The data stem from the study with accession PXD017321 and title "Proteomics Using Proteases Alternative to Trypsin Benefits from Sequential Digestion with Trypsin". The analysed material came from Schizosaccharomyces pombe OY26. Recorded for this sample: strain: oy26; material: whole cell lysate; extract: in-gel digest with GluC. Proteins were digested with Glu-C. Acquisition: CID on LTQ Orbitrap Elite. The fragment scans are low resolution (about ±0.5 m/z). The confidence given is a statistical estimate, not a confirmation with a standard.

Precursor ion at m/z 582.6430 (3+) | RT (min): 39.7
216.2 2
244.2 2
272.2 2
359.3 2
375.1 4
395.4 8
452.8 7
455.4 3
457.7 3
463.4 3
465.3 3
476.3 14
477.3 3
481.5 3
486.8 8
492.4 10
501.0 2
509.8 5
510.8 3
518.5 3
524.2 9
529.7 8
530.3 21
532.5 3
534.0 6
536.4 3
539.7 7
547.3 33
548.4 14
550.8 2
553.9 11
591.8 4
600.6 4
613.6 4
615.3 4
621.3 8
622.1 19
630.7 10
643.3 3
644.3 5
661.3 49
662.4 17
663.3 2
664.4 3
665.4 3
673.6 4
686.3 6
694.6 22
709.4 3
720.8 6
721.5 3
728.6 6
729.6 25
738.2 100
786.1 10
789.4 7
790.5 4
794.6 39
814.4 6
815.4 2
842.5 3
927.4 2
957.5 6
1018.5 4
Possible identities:
1. SAISKQLNDKNATARE (confidence 99%)
Calculated mass: 1744.9068 Da
Mass error: +0.2 ppm
Bonds covered: 12 of 15
Source protein: Elongation factor 3 (tef3, O94489)
Location: 55-70
Measured neutral mass: 1744.907 Da
Peptide ends: one end was not made by the enzyme
Annotated peaks:
272.2 → b_3
359.3 → b_4
395.4 → y_7(2+)
452.8 → y_8(2+)
476.3 → y_4
477.3 → y_4 13C
492.4 → y_13(3+)
509.8 → y_9(2+)
530.3 → y_5-NH3 or y_14(3+)
547.3 → y_5
548.4 → y_5 13C
553.9 → y_15(3+)
615.3 → b_6
630.7 → y_11(2+)
643.3 → y_6-H2O
644.3 → y_6-NH3
661.3 → y_6
662.4 → y_6 13C
694.6 → y_12(2+)
738.2 → y_13(2+)
789.4 → y_7
790.5 → y_7 13C
794.6 → y_14(2+)
842.5 → b_8
957.5 → b_9
1018.5 → y_9